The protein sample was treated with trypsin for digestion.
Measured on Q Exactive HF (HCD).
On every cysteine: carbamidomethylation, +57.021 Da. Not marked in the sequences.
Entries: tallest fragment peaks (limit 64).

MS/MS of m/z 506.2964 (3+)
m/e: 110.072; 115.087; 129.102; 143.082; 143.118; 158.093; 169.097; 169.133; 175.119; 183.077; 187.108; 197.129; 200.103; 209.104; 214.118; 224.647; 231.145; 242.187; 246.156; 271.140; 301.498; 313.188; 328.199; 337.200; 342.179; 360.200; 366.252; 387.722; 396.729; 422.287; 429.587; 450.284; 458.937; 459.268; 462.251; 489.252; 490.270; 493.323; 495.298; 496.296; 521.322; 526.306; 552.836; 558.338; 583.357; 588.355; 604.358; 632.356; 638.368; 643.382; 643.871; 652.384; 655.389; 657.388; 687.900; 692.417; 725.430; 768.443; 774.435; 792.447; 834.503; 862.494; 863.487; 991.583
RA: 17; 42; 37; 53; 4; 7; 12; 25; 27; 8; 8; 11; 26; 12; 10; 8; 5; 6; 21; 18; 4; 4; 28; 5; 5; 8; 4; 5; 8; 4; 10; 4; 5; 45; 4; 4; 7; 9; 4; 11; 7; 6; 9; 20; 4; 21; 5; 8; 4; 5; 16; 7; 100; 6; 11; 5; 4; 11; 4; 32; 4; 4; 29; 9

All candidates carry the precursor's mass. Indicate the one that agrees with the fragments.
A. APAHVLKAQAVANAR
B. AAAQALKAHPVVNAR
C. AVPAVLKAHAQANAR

B

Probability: 99%
Annotated peaks: 175.119: y1, 246.156: y2, 360.200: y3, 459.268: y4, 558.338: y5, 655.389: y6, 328.199: y6++, 792.447: y7, 396.729: y7++, 863.487: y8, 991.583: y9, 496.296: y9++, 552.836: y10++, 588.355: y11++, 652.384: y12++, 687.900: y13++, 458.937: y13+++, 143.082: b2, 214.118: b3, 342.179: b4, 725.430: b8, 862.494: b9, 158.093: y1-NH3, 638.368: y6-NH3, 643.871: y12-NH3++, 115.087: a2, 169.133: internal-PV-CO, 197.129: internal-PV, 200.103: internal-AQ, 209.104: internal-AH, 242.187: internal-LK, 271.140: internal-AAQ, 313.188: internal-QAL, 337.200: internal-KAH, 450.284: internal-LKAH, 110.072: immonium H